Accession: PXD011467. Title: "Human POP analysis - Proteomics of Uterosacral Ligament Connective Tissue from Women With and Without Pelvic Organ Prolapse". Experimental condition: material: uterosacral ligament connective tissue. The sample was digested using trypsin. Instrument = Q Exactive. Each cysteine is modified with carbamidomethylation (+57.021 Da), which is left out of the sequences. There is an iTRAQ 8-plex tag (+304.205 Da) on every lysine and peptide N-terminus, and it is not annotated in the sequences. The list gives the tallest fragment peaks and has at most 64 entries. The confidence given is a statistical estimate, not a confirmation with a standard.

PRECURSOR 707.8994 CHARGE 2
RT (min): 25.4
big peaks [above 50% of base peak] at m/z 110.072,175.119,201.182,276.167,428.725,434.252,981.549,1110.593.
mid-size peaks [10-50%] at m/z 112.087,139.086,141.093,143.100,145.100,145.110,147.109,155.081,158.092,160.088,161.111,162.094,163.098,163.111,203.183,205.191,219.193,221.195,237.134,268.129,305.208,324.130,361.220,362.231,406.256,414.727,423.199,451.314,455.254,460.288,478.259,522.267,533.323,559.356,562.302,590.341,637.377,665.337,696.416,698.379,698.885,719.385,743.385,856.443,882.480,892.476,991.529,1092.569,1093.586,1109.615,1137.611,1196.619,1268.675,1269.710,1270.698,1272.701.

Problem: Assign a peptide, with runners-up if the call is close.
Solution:
#1 EVGEHVVSVR, probability 99%

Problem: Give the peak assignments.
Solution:
110.072: immonium H
112.087: immonium R-NH3
158.092: y1-NH3
175.119: y1
237.134: int HV
324.130: int GEH
361.220: y3
406.256: a1
423.199: int VGEH
428.725: b5^2
434.252: b1
460.288: y4
478.259: b6^2
533.323: b2
559.356: y5
562.302: b8-H2O^2
590.341: b3
696.416: y6
698.885: p-H2O^2
719.385: b4
856.443: b5
882.480: y8
981.549: y9

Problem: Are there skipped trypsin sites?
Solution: Zero.

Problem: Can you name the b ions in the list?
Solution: b1, b2, b3, b4, b5 and b6.

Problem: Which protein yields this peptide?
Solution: Filamin-C (FLNC, Q14315), residues 2009 to 2018.